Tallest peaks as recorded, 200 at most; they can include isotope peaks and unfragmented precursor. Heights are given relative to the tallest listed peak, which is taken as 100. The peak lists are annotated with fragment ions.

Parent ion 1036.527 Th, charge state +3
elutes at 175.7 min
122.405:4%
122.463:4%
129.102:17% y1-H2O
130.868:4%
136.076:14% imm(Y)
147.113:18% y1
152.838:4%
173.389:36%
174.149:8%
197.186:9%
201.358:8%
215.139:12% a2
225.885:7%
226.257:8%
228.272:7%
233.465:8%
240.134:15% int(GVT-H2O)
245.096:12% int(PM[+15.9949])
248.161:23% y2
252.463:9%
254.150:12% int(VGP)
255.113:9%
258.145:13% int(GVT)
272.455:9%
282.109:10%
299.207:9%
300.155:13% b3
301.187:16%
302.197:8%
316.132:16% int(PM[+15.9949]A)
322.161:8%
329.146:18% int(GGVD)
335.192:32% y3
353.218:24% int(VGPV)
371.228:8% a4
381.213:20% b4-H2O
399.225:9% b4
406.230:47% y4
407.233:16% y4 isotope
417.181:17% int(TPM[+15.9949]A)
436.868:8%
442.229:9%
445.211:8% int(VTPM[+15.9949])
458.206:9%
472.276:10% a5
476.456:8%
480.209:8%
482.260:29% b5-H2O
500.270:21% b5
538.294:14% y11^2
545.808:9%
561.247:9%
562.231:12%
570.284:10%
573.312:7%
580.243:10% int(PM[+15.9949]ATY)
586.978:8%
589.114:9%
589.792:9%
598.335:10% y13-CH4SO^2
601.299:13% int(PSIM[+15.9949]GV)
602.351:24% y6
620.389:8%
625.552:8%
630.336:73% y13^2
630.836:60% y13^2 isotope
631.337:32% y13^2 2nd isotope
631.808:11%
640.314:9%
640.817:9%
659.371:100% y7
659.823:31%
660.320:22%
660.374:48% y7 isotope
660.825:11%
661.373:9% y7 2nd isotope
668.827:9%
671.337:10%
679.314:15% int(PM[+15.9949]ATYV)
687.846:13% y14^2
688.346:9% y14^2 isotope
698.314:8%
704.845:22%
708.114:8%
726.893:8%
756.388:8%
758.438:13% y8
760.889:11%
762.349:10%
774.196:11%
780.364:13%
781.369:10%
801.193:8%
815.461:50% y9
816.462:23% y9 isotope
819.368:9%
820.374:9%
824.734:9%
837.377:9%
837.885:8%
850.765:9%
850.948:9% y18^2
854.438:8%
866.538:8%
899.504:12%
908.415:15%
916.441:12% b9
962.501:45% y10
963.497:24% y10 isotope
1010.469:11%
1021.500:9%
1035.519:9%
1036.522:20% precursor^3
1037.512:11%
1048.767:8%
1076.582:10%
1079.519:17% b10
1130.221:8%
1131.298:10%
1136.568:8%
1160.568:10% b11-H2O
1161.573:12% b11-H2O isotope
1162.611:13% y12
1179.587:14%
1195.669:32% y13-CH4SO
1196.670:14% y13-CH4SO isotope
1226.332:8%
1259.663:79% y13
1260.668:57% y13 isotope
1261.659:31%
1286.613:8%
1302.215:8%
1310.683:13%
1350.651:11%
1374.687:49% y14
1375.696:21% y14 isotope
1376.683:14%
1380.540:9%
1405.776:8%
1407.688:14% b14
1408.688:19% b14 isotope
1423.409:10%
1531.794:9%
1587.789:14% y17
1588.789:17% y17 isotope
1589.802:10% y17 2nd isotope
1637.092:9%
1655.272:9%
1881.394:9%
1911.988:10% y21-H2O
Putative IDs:
  ELGVTPM[+15.9949]ATYVTGALGGVDPSIM[+15.9949]GVGPVASTK (very high, 99%)
Calculated monoisotopic mass: 3106.5566 Da
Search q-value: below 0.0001
Observed mass: 3106.559 Da
Residues the ladder does not order: E1-G3, P6-T9, V11-A14, G16-V18, P27-V28

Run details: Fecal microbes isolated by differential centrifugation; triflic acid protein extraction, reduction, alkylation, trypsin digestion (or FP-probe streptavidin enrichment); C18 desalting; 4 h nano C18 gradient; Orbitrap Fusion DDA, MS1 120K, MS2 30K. Recorded for this sample: organism: human gut microbiota; material: fecal microbes (stool). The peptides come from proteins digested with trypsin. Note that the data were acquired on Orbitrap Fusion with HCD fragmentation.